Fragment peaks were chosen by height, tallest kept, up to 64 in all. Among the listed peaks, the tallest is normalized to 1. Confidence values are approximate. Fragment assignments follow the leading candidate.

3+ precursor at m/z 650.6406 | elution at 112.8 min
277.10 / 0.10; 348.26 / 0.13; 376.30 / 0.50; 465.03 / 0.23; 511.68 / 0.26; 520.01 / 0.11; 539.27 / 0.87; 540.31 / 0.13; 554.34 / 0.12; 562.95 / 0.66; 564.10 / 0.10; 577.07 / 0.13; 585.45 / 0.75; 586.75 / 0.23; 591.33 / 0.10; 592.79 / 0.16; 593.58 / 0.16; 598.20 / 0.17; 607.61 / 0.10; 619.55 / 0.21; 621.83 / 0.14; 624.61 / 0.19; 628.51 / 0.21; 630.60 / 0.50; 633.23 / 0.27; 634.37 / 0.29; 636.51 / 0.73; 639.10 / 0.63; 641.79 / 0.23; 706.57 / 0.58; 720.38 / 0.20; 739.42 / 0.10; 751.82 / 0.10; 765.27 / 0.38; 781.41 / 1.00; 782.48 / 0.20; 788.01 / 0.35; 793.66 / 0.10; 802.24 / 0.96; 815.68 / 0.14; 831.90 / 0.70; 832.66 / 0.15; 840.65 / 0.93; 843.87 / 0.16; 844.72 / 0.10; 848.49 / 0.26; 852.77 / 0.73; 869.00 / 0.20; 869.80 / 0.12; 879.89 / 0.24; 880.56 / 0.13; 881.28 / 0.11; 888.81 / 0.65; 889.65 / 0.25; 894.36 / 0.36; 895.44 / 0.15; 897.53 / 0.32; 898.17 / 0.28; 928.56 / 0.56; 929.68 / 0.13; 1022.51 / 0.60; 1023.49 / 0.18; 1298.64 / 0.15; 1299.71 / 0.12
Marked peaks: 376.30 = y(3), 539.27 = y(4), 781.41 = y(6), 928.56 = y(7), 465.03 = y(7)++, 593.58 = y(9)++, 888.81 = y(14)++, 765.27 = b(6), 894.36 = b(7), 1022.51 = b(8), 511.68 = b(8)++, 585.45 = b(9)++, 1298.64 = b(10), 706.57 = b(11)++, 788.01 = b(12)++, 634.37 = y(5)-H2O, 540.31 = y(4) iso1, 782.48 = y(6) iso1, 895.44 = b(7) iso1, 929.68 = y(7) iso1, 1023.49 = b(8) iso1, 1299.71 = b(10) iso1
Best match: [Carbamyl]-MPHNLEEQFEIYTQK 0.80

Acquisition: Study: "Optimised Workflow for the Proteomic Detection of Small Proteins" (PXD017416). The sample was taken from Bacillus subtilis subsp. subtilis str. 168. Conditions of this sample: strain: 168 trp+; material: cells; extract: Lys-C digest; method: LTQ Orbitrap Elite, CID. The technique used to fragment the peptides was CID. The fragment scans are low resolution (about ±0.5 m/z).